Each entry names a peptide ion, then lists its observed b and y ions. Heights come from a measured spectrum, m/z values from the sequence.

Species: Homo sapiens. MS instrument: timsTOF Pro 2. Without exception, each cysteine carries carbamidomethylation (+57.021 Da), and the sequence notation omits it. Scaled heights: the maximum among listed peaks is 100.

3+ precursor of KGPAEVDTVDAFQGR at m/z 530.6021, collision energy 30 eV
254.137 30 y4++
354.214 18 b4
360.199 50 y3
483.256 25 b5
507.267 66 y4
578.305 53 y5
582.325 14 b6
693.331 100 y6
697.352 76 b7
792.400 34 y7
798.399 29 b8
893.448 27 y8
897.468 13 b9
1008.474 13 y9
1012.495 15 b10
1083.532 13 b11

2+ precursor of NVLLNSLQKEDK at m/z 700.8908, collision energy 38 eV
214.119 81 b2
327.203 75 b3
440.287 46 b4
519.277 100 y4
554.330 67 b5
647.336 78 y5
760.420 59 y6
847.452 67 y7
961.495 58 y8
1074.579 68 y9
1187.663 35 y10

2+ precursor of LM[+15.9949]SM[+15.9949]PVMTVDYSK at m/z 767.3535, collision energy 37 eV
261.127 100 b2
495.194 47 b4
512.235 32 y4
712.351 35 y6
843.392 42 y7
1039.513 49 y9
1137.499 50 b10
1273.580 37 y11

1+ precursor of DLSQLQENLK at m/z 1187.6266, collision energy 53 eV
374.240 100 y3
444.209 84 b4
503.282 26 y4
557.293 50 b5
631.341 49 y5
685.352 58 b6
744.425 48 y6
872.484 61 y7
928.437 60 b8
1041.521 40 b9
1072.600 59 y9

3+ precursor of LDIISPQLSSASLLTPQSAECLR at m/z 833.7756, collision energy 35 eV
342.202 51 b3
448.234 60 y3
455.286 19 b4
480.732 100 y8++
531.256 74 y9++
542.318 54 b5
587.798 50 y10++
648.313 41 y5
723.375 13 y13++
735.345 39 y6
767.430 92 b7
960.457 41 y8
967.546 22 b9
979.504 55 y18++
1023.020 33 y19++
1061.504 63 y9
1325.731 18 b13
1445.742 19 y13

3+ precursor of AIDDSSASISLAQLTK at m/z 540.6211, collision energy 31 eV
300.155 47 b3
361.245 100 y3
415.182 80 b4
489.303 87 y4
502.214 63 b5
560.340 99 y5
589.246 24 b6
660.284 47 b7
673.424 97 y6
760.456 80 y7
873.540 52 y8
947.432 51 b10
960.572 32 y9
1031.609 38 y10
1205.674 27 y12